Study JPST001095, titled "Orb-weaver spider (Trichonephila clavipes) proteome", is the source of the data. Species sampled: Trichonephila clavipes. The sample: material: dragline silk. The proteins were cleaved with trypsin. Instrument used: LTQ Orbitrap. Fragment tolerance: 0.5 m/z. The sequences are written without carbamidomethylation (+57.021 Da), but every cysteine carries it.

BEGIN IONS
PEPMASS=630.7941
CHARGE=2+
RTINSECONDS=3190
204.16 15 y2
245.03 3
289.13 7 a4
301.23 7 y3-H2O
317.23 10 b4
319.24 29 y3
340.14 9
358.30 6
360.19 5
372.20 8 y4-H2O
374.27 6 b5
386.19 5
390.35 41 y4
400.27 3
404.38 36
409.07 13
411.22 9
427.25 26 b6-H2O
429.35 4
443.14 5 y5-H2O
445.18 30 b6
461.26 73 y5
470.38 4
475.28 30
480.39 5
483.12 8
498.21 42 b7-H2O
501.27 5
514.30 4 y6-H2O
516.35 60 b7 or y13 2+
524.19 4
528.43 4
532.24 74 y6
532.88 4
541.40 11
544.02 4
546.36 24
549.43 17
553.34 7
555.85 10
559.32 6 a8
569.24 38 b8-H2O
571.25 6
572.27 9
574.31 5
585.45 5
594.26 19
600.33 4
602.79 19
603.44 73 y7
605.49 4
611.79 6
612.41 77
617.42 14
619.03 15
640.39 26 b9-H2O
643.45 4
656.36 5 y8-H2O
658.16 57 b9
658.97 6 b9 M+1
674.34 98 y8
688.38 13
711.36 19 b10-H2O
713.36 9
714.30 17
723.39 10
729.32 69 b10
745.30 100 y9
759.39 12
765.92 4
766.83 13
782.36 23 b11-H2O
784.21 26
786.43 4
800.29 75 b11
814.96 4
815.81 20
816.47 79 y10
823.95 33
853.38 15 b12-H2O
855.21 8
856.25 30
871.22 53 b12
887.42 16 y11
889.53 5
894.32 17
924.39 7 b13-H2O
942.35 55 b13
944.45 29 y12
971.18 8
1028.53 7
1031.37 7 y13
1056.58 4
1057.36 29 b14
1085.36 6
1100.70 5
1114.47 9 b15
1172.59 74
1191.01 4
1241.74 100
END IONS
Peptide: GGDSGAAAAAAAADGK, 99%
Mods: none; Calculated mass: 1259.5742 Da; Intensity explained: 61%; Backbone bonds with an ion: 13 of 15; From protein: Major ampullate spidroin 3B variant 3 (MaSp3B3, A0A8X6WIM3); Organism: Trichonephila clavipes; Observed mass: 1259.574 Da; Order not fixed by the main ion series: G1-D3